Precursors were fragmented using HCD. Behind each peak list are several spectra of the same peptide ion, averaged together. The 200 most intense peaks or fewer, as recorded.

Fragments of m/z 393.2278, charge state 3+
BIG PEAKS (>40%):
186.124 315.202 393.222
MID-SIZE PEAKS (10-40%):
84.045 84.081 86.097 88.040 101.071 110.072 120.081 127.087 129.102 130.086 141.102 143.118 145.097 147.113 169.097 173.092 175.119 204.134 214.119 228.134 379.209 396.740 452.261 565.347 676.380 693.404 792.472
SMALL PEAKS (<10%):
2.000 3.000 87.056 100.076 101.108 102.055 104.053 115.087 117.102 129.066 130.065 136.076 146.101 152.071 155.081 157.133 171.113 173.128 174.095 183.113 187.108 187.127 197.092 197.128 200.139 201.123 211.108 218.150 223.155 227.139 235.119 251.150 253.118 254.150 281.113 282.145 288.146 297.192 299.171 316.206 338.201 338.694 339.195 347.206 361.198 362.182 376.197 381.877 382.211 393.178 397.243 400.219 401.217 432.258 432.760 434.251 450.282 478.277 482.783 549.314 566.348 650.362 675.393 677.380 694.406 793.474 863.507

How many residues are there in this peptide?
11 residues long.

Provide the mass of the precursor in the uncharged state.
Applying (m/z − 1.00728) × 3 yields 1176.662 Da.

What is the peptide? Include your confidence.
NVTAVQLHPAK
Match confidence: very strong

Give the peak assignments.
84.05 = imm Q-NH3; 84.08 = imm K-NH3; 86.10 = imm L/I; 87.06 = a1; 101.07 = imm Q; 101.11 = imm K; 110.07 = imm H; 129.10 = y1-H2O; 130.09 = y1-NH3; 141.10 = internal PA-CO; 143.12 = internal AV-CO; 145.10 = internal TA-CO; 146.10 = internal TA-CO M+1; 147.11 = y1; 155.08 = internal TA-H2O; 169.10 = internal PA; 171.11 = internal AV; 173.09 = internal TA; 174.10 = internal TA M+1; 186.12 = a2; 187.13 = a2 M+1; 197.09 = b2-NH3; 200.14 = y2-H2O; 201.12 = y2-NH3; 214.12 = b2; 218.15 = y2; 223.16 = internal LH-CO; 228.13 = internal VQ; 235.12 = internal HP; 251.15 = internal LH; 297.19 = y3-H2O; 299.17 = internal AVQ; 315.20 = y3; 316.21 = y3 M+1; 338.69 = y6-NH3^2+; 339.20 = y6-NH3^2+ M+1; 347.21 = y6^2+; 379.21 = internal QLH; 393.22 = precursor^3+; 396.74 = y7^2+; 397.24 = y7^2+ M+1; 400.22 = internal TAVQ; 432.26 = y8^2+; 432.76 = y8^2+ M+1; 434.25 = y4-H2O; 452.26 = y4; 478.28 = internal VQLH; 482.78 = y9^2+; 565.35 = y5; 566.35 = y5 M+1; 676.38 = y6-NH3; 677.38 = y6-NH3 M+1; 693.40 = y6; 694.41 = y6 M+1; 792.47 = y7; 793.47 = y7 M+1

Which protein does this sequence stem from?
Putative aminohydrolase SsnA (ssnA, Q46812), residues 6 to 16.

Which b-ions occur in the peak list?
b2.